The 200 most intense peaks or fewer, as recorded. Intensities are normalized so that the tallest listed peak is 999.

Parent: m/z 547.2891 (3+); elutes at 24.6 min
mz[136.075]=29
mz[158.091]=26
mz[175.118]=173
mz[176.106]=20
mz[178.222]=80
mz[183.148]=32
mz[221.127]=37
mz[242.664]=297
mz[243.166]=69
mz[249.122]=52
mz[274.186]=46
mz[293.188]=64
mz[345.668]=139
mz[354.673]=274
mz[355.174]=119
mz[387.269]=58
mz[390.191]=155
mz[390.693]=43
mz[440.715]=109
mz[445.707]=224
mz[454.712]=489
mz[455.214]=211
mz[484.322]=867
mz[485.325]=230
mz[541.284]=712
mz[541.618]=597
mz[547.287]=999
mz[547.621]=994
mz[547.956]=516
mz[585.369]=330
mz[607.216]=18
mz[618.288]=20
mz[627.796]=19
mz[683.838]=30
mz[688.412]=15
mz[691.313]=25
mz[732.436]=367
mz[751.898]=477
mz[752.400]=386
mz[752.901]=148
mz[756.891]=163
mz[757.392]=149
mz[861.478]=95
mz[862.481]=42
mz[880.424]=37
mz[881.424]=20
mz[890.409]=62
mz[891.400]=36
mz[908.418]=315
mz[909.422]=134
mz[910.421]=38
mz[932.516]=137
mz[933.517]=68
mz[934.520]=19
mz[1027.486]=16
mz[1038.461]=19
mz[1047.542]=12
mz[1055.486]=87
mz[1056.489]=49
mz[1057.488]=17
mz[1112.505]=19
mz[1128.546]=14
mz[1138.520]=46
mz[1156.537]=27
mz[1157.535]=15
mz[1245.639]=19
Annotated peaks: 547.287 -> p(3+) | 547.621 -> p(3+)+i | 484.322 -> y4 | 541.284 -> p-H2O(3+) | 541.618 -> p-H2O(3+)+i | 547.956 -> p(3+)+2i | 454.712 -> b8(2+) | 751.898 -> y13(2+) | 752.400 -> y13(2+)+i | 732.436 -> y6 | 585.369 -> y5 | 908.418 -> b8 | 242.664 -> y4(2+) | 354.673 -> b6(2+) | 485.325 -> y4+i | 445.707 -> b8-H2O(2+) | 455.214 -> b8(2+)+i | 175.118 -> y1 | 390.191 -> b7(2+) | 752.901 -> y13(2+)+2i | 345.668 -> b6-H2O(2+) | 932.516 -> y8 | 909.422 -> b8+i | 355.174 -> b6(2+)+i | 861.478 -> y7 | 1055.486 -> b9 | 243.166 -> y4(2+)+i | 933.517 -> y8+i | 293.188 -> y5(2+) | 890.409 -> b8-H2O | 387.269 -> y3 | 249.122 -> internal FT | 1056.489 -> b9+i | 1138.520 -> b10-H2O | 274.186 -> y2 | 390.693 -> b7(2+)+i | 862.481 -> y7+i | 910.421 -> b8+2i | 221.127 -> internal FT-CO | 880.424 -> a8 | 683.838 -> b12(2+) | 1156.537 -> b10 | 158.091 -> y1-NH3 | 691.313 -> b6-NH3 | 881.424 -> a8+i | 618.288 -> b11-H2O(2+) | 1245.639 -> y11 | 934.520 -> y8+2i | 1038.461 -> b9-NH3 | 1057.488 -> b9+2i | 1027.486 -> a9 | 1157.535 -> b10+i | 1047.542 -> y9
Match: HTRPTDAEFTPLVR [high]
Modified residues: none | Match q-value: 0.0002 | Precursor neutral mass: 1638.845 Da | Stretches of unproven order: T2-R3, P4-T5

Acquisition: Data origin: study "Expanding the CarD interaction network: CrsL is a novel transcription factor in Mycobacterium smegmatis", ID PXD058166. Sample species: Mycolicibacterium smegmatis. FLAG pull-downs were used to find interaction partners of the essential transcription factor CarD and of ApeB in Mycobacterium smegmatis. Eluates from CarD-FLAG, ApeB-FLAG and untagged wild-type strains were analysed at exponential and stationary growth phase, one run each. Conditions of this sample: material: cells; genotype: CarD-FLAG; treatment: anhydrotetracycline induction; dose: 1 ng/mL anhydrotetracycline; time: stationary phase (24 h); medium: Middlebrook 7H9 with 0.2% glycerol and 0.05% Tween 80; extract: anti-FLAG immunoprecipitation eluate. Peptides were generated by digestion with trypsin. Instrument used: Orbitrap Fusion Lumos. Fragmentation used: HCD.